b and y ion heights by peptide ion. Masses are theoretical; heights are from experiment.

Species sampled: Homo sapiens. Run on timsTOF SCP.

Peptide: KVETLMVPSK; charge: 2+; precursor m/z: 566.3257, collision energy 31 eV
234.14 = 20 y2,
331.20 = 100 y3,
357.21 = 25 b3,
430.27 = 22 y4,
458.26 = 36 b4,
561.31 = 48 y5,
571.34 = 23 b5,
674.39 = 9 y6,
702.39 = 19 b6,
775.44 = 13 y7,
801.45 = 38 b7,
898.51 = 15 b8,
904.48 = 42 y8,
985.54 = 16 b9,
1003.55 = 33 y9

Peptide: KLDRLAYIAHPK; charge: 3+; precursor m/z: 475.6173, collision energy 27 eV
244.17 = 46 y2,
313.70 = 7 b5^2+,
349.22 = 40 b6^2+,
357.21 = 42 b3,
364.71 = 29 y6^2+,
381.22 = 19 y3,
400.23 = 28 y7^2+,
430.75 = 41 b7^2+,
452.26 = 37 y4,
487.30 = 50 b8^2+,
513.31 = 29 b4,
522.81 = 48 b9^2+,
534.82 = 36 y9^2+,
565.35 = 43 y5,
591.34 = 76 b10^2+,
592.33 = 100 y10^2+,
626.40 = 21 b5,
639.87 = 33 b11^2+,
648.87 = 90 y11^2+,
697.44 = 34 b6,
728.41 = 34 y6,
799.45 = 51 y7,
860.50 = 46 b7,
912.53 = 3 y8,
973.58 = 9 b8,
1044.62 = 26 b9

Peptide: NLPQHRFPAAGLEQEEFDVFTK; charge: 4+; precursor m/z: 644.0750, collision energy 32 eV
395.23 = 85 y3,
447.24 = 70 b7^2+,
595.31 = 100 b11^2+,
609.32 = 43 y5,
636.29 = 68 y10^2+,
651.86 = 71 b12^2+,
716.38 = 78 b13^2+,
756.39 = 78 y6,
885.44 = 41 y7,
1090.03 = 41 b19^2+

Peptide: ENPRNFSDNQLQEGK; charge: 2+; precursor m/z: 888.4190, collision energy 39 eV
461.24 = 93 y4,
497.25 = 60 b4,
574.32 = 71 y5,
611.29 = 91 b5,
702.38 = 100 y6,
816.42 = 56 y7,
845.39 = 77 b7,
960.42 = 100 b8,
1074.46 = 81 b9

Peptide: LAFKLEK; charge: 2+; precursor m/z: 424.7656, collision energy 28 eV
276.16 = 68 y2,
389.24 = 100 y3,
460.29 = 13 b4,
517.33 = 50 y4,
573.38 = 24 b5,
664.40 = 66 y5,
735.44 = 37 y6

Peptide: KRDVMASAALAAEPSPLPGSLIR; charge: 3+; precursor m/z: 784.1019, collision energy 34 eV
426.77 = 64 y8^2+,
465.74 = 39 b9^2+,
522.29 = 100 b10^2+,
557.81 = 31 b11^2+,
593.32 = 27 b12^2+,
630.34 = 36 b5,
642.39 = 29 y6,
706.37 = 54 b14^2+,
854.96 = 34 b17^2+,
1036.61 = 21 y10,
1185.64 = 60 b12,
1236.69 = 9 y12,
1314.68 = 15 b13